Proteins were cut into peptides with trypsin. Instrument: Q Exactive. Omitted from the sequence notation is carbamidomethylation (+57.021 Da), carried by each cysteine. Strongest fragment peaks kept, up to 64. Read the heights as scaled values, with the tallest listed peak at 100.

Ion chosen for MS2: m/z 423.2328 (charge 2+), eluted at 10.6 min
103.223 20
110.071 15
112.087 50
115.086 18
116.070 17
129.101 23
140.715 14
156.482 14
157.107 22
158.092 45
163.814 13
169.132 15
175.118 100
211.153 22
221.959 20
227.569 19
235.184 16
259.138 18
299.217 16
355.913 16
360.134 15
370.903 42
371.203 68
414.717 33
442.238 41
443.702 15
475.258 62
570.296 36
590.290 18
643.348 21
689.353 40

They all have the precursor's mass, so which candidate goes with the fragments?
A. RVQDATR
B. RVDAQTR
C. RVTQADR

RVDAQTR, listed as B.

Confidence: 99%
Identified fragments:
| m/z | ion |
|---|---|
| 112.087 | R-NH3 immonium |
| 157.107 | y1-H2O |
| 158.092 | y1-NH3 |
| 175.118 | y1 |
| 259.138 | y2-NH3 |
| 371.203 | b3 |
| 414.717 | p-NH3++ |
| 442.238 | b4 |
| 475.258 | y4 |
| 570.296 | b5 |
| 590.290 | y5 |
| 689.353 | y6 |